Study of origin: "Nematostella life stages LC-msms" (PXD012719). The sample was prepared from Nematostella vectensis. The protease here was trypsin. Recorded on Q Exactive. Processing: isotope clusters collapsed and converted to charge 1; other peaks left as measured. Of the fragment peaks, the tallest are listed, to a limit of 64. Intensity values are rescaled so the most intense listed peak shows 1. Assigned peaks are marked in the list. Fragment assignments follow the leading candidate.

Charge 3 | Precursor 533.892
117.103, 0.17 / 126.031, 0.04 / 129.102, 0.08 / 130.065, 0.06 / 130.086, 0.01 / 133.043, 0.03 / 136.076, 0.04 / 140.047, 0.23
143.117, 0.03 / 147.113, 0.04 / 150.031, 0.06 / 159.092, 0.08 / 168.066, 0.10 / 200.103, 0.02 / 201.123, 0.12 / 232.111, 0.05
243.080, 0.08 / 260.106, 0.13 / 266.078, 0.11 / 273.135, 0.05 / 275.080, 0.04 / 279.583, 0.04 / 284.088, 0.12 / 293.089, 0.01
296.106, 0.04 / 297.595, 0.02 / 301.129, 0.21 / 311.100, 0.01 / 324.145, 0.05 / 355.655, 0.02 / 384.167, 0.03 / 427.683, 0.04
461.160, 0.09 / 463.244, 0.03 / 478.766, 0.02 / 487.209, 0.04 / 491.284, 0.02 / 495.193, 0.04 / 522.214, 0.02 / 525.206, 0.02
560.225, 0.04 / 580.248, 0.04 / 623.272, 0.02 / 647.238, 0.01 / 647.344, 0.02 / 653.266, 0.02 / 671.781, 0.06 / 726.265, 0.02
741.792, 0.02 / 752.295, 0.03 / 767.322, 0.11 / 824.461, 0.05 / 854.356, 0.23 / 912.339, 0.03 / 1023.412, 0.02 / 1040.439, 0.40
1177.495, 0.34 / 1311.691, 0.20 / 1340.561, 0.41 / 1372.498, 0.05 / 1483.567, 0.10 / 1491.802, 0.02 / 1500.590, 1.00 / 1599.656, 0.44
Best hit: no confident match
Neutral mass: 1598.654 Da